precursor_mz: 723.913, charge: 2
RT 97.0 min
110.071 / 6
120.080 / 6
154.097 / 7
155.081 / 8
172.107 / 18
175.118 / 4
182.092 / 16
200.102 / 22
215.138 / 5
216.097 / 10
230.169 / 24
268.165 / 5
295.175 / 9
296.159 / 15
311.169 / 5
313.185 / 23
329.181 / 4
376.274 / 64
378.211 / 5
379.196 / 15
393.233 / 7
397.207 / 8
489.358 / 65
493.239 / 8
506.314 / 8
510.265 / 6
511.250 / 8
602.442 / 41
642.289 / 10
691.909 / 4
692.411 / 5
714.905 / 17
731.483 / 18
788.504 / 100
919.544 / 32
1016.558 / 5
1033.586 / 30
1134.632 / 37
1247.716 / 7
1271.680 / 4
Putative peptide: QALTNMGEILK[TMT6plex]
Confidence: 99%
Modified residues: a TMT 6/10/11-plex tag on K11; Bond coverage: 9 of 10; Precursor neutral mass: 1445.811 Da; Residues whose order the peaks leave open: Q1-A2
Marked peaks:
172.107: a2
182.092: b2-H2O
200.102: b2
215.138: int LT
216.097: int TN
230.169: intact tag
295.175: b3-H2O
296.159: b3-NH3
311.169: int LTN-H2O
313.185: b3
329.181: int LTN
376.274: y1
397.207: b4-NH3
489.358: y2
510.265: b5-H2O
511.250: b5-NH3
602.442: y3
642.289: b6-NH3
714.905: precursor-H2O(2+)
731.483: y4
788.504: y5
919.544: y6
1016.558: y7-NH3
1033.586: y7
1134.632: y8
1247.716: y9

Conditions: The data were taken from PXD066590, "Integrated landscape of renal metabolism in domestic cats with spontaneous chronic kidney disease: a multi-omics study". The sample was taken from Felis catus. Sample conditions: material: kidney cortex. The protease used was trypsin. The instrument in this experiment was Orbitrap Fusion Lumos.